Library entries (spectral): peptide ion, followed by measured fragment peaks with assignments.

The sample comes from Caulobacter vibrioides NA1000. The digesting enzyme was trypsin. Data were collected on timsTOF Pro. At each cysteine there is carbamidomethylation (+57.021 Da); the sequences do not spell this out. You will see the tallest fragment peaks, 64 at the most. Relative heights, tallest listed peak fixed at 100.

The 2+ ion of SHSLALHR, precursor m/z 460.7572
197.102: 3 a2
208.070: 2
225.097: 10 b2
226.732: 2
234.135: 2
265.104: 3
266.199: 2
267.158: 2
272.161: 2 int(SLA)
295.148: 6 y2-NH3
312.120: 5
321.226: 2
322.189: 3
337.185: 2
348.168: 2
357.192: 2
397.213: 2
402.237: 3
408.233: 2 y3-NH3
408.722: 2 y7-NH3^2+
408.741: 5
417.239: 10 y7^2+
425.202: 2
425.264: 3 y3
430.736: 13
431.238: 19
432.712: 2
434.235: 4
434.735: 5
439.202: 2
442.740: 2
445.235: 4
451.758: 3 precursor-H2O^2+
453.327: 2
494.296: 2
496.246: 6 b5
496.304: 12 y4
522.307: 2
539.343: 2
576.329: 2
609.338: 4 b6
609.381: 34 y5
610.360: 2
618.375: 2
636.384: 6
637.367: 2
647.348: 2
650.381: 2
655.402: 2
662.389: 3
678.403: 7 y6-H2O
679.387: 17 y6-NH3
680.111: 2
695.435: 2
696.190: 3
696.413: 100 y6
697.386: 2
698.909: 3
700.438: 2
718.387: 2
746.389: 2 b7
833.463: 2 y7
902.487: 11
920.502: 38 precursor
Confidence in the match: 0.99